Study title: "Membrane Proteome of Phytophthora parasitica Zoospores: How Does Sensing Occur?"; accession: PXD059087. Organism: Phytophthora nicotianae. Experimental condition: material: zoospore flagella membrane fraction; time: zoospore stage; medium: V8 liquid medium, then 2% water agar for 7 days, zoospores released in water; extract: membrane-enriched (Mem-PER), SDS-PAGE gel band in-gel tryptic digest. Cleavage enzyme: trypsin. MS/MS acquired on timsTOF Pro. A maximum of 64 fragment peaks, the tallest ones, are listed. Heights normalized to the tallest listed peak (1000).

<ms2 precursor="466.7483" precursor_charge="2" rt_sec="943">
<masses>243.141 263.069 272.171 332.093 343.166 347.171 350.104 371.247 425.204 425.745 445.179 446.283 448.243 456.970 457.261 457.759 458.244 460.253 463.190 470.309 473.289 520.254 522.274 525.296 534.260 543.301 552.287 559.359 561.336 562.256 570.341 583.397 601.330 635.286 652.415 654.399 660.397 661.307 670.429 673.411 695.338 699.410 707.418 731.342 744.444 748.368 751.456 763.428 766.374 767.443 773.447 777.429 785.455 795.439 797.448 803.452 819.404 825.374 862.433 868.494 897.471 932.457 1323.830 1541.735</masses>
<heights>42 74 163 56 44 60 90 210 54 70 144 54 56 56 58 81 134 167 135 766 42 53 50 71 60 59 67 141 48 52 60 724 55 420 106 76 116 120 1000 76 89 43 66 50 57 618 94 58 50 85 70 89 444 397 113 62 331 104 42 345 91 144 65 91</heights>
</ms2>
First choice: M[+15.9949]DSLVVPR
Certainty: 0.99
Modified residues: oxidation on M1
Explained intensity: 45%
Bond coverage: 6 of 7
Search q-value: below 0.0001
Stretches of unproven order: P7-R8
What each peak is:
ion	m/z
y6	670.43
y4	470.31
y5	583.40
y7	785.46
y3	371.25
y2	272.17
b4-H2O	445.18
b4	463.19
p-NH3 2+	458.24
y6-H2O	652.42
b3	350.10
y7-H2O	767.44
b2	263.07
a5	534.26
b3-H2O	332.09
b5	562.26